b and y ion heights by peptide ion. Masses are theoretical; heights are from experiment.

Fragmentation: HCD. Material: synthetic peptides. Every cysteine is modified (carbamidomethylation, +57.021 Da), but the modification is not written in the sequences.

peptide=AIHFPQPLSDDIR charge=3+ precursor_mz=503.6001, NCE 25
[175.119] 0.02 [y1]
[283.658] 0.04 [b5^2]
[288.203] 0.33 [y2]
[303.148] 0.03 [y5^2]
[322.187] 0.08 [b3]
[347.687] 0.26 [b6^2]
[396.214] 0.49 [b7^2]
[403.230] 0.07 [y3]
[408.217] 0.49 [y7^2]
[452.756] 0.08 [b8^2]
[469.256] 0.20 [b4]
[496.272] 0.02 [b9^2]
[518.257] 0.11 [y4]
[566.309] 0.05 [b5]
[605.289] 1.00 [y5]
[694.367] 0.49 [b6]
[718.373] 0.15 [y6]
[719.378] 0.06 [y12^2]
[815.426] 0.51 [y7]
[904.504] 0.01 [b8]

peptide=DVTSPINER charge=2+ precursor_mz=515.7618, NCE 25
[175.119] 0.02 [y1]
[215.103] 0.54 [b2]
[304.162] 0.01 [y2]
[314.674] 0.50 [y5^2]
[316.150] 0.18 [b3]
[358.190] 0.07 [y6^2]
[403.182] 0.04 [b4]
[408.714] 0.12 [y7^2]
[418.204] 0.05 [y3]
[531.289] 0.03 [y4]
[628.341] 0.93 [y5]
[715.373] 0.49 [y6]
[816.421] 1.00 [y7]

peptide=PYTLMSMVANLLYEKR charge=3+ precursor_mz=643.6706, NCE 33
[175.119] 0.37 [y1]
[261.123] 0.44 [b2]
[303.214] 0.37 [y2]
[354.706] 0.11 [y5^2]
[362.171] 0.34 [b3]
[432.257] 0.24 [y3]
[468.269] 0.18 [y7^2]
[503.788] 0.11 [y8^2]
[595.320] 0.94 [y4]
[606.296] 0.15 [b5]
[662.358] 0.16 [y11^2]
[693.328] 0.17 [b6]
[708.404] 1.00 [y5]
[727.878] 0.16 [y12^2]
[784.420] 0.15 [y13^2]
[821.488] 0.34 [y6]
[834.944] 0.33 [y14^2]
[935.531] 0.64 [y7]
[1006.568] 0.85 [y8]
[1105.636] 0.34 [y9]
[1323.709] 0.26 [y11]

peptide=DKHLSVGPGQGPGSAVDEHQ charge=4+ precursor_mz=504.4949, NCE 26
[147.076] 0.15 [y1]
[244.129] 0.03 [b2]
[264.606] 0.04 [y4^2]
[284.135] 0.17 [y2]
[291.156] 0.04 [b5^2]
[314.140] 0.22 [y5^2]
[340.514] 0.05 [b10^3]
[340.690] 0.03 [b6^2]
[349.659] 0.04 [y6^2]
[359.521] 0.10 [b11^3]
[369.201] 0.06 [b7^2]
[381.188] 0.02 [b3]
[391.872] 0.02 [b12^3]
[393.175] 0.04 [y7^2]
[410.879] 0.03 [b13^3]
[413.178] 0.21 [y3]
[417.727] 0.02 [b8^2]
[439.890] 0.09 [b14^3]
[446.238] 0.12 [b9^2]
[463.569] 0.01 [b15^3]
[470.212] 0.21 [y9^2]
[494.272] 0.09 [b4]
[498.723] 0.07 [y10^2]
[510.267] 0.22 [b10^2]
[528.205] 1.00 [y4]
[538.778] 0.75 [b11^2]
[581.304] 0.04 [b5]
[615.815] 0.33 [b13^2]
[627.273] 0.71 [y5]
[659.331] 0.32 [b14^2]
[668.300] 0.02 [y14^2]
[680.373] 0.09 [b6]
[694.849] 0.43 [b15^2]
[698.310] 0.29 [y6]
[737.394] 0.08 [b7]
[785.342] 0.11 [y7]
[842.364] 0.17 [y8]
[891.468] 0.02 [b9]
[939.417] 0.03 [y9]
[996.438] 0.02 [y10]
[1019.527] 0.02 [b10]
[1076.548] 0.03 [b11]

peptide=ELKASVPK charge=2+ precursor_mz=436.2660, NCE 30
[147.113] 0.21 [y1]
[243.134] 0.03 [b2]
[244.166] 1.00 [y2]
[315.203] 0.13 [y6^2]
[343.234] 0.04 [y3]
[371.229] 0.02 [b3]
[371.745] 0.08 [y7^2]
[430.266] 0.06 [y4]
[442.266] 0.04 [b4]
[501.303] 0.23 [y5]
[529.298] 0.03 [b5]
[628.366] 0.10 [b6]
[629.398] 0.21 [y6]
[725.419] 0.01 [b7]

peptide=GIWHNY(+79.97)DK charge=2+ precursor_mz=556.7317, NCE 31
[147.113] 0.20 [y1]
[171.113] 0.10 [b2]
[262.140] 0.07 [y2]
[357.192] 0.04 [b3]
[378.639] 0.38 [y5^2]
[471.679] 1.00 [y6^2]
[483.679] 0.01 [b7^2]
[494.251] 0.08 [b4]
[505.169] 0.17 [y3]
[528.221] 0.07 [y7^2]
[608.294] 0.05 [b5]
[619.212] 0.71 [y4]
[756.271] 0.95 [y5]
[851.324] 0.05 [b6]
[942.351] 0.43 [y6]
[966.351] 0.14 [b7]

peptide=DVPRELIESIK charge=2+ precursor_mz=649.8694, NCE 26
[147.113] 0.25 [y1]
[347.229] 0.25 [y3]
[542.822] 0.25 [y9^2]
[592.356] 1.00 [y10^2]
[952.510] 0.12 [b8]
[1039.542] 0.12 [b9]
[1152.626] 0.12 [b10]

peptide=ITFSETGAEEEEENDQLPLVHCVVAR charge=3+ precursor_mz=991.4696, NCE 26
[175.119] 0.04 [y1]
[215.139] 0.25 [b2]
[246.156] 0.04 [y2]
[525.797] 0.38 [y9^2]
[578.282] 0.08 [b5]
[604.324] 0.12 [y5]
[741.382] 0.38 [y6]
[760.904] 0.04 [y13^2]
[825.425] 0.08 [y14^2]
[840.451] 0.08 [y7]
[889.946] 0.08 [y15^2]
[954.468] 0.29 [y16^2]
[1018.989] 0.42 [y17^2]
[1050.588] 0.71 [y9]
[1083.510] 0.54 [y18^2]
[1119.029] 0.38 [y19^2]
[1147.540] 1.00 [y20^2]
[1163.672] 0.08 [y10]
[1198.063] 0.92 [y21^2]
[1262.585] 0.29 [y22^2]
[1291.730] 0.17 [y11]
[1306.101] 0.54 [y23^2]
[1379.635] 0.46 [y24^2]
[1430.159] 0.08 [y25^2]

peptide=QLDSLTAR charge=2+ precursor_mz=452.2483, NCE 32
[175.119] 0.24 [y1]
[230.648] 0.01 [y4^2]
[242.150] 0.05 [b2]
[246.156] 0.19 [y2]
[347.204] 0.74 [y3]
[357.177] 0.01 [b3]
[460.288] 0.39 [y4]
[547.320] 0.61 [y5]
[557.293] 0.01 [b5]
[662.347] 1.00 [y6]
[775.431] 0.10 [y7]

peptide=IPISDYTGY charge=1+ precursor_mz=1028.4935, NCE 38
[182.081] 0.11 [y1]
[211.144] 1.00 [b2]
[239.103] 0.07 [y2]
[324.228] 0.07 [b3]
[340.150] 0.06 [y3]
[411.260] 0.09 [b4]
[526.287] 0.15 [b5]
[915.409] 0.01 [y8]

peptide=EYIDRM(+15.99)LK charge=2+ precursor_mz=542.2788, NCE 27
[147.113] 0.58 [y1]
[282.170] 0.19 [y4^2]
[293.113] 0.69 [b2]
[396.226] 0.25 [y6^2]
[477.758] 0.83 [y7^2]
[563.333] 0.61 [y4]
[678.360] 0.67 [y5]
[791.444] 1.00 [y6]
[824.361] 0.19 [b6]
[937.445] 0.47 [b7]

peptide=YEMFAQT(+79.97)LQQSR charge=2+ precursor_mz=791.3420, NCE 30
[175.119] 0.04 [y1]
[262.151] 0.14 [y2]
[293.113] 1.00 [b2]
[390.210] 0.20 [y3]
[424.154] 0.25 [b3]
[518.268] 0.32 [y4]
[571.222] 0.05 [b4]
[579.769] 0.02 [y9^2]
[631.352] 0.25 [y5]
[642.259] 0.04 [b5]
[645.289] 0.05 [y10^2]
[770.318] 0.03 [b6]
[812.366] 0.09 [y6]
[940.425] 0.07 [y7]
[1011.462] 0.37 [y8]
[1158.530] 0.24 [y9]
[1289.571] 0.10 [y10]

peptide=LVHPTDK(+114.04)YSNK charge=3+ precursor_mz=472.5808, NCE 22
[147.113] 0.06 [y1]
[213.160] 0.19 [b2]
[256.129] 0.02 [y4^2]
[261.156] 0.07 [y2]
[274.663] 0.01 [b5^2]
[332.177] 0.02 [b6^2]
[348.188] 0.34 [y3]
[350.219] 0.39 [b3]
[377.198] 0.23 [y5^2]
[434.712] 0.04 [y6^2]
[453.246] 0.29 [b7^2]
[485.235] 0.01 [y7^2]
[511.251] 0.42 [y4]
[533.762] 0.66 [y8^2]
[534.777] 0.20 [b8^2]
[548.319] 0.03 [b5]
[578.293] 0.04 [b9^2]
[602.291] 1.00 [y9^2]
[635.315] 0.03 [b10^2]
[651.826] 0.51 [y10^2]
[663.346] 0.17 [b6]
[753.389] 0.03 [y5]
[868.416] 0.02 [y6]
[905.484] 0.02 [b7]
[969.464] 0.02 [y7]
[1066.516] 0.05 [y8]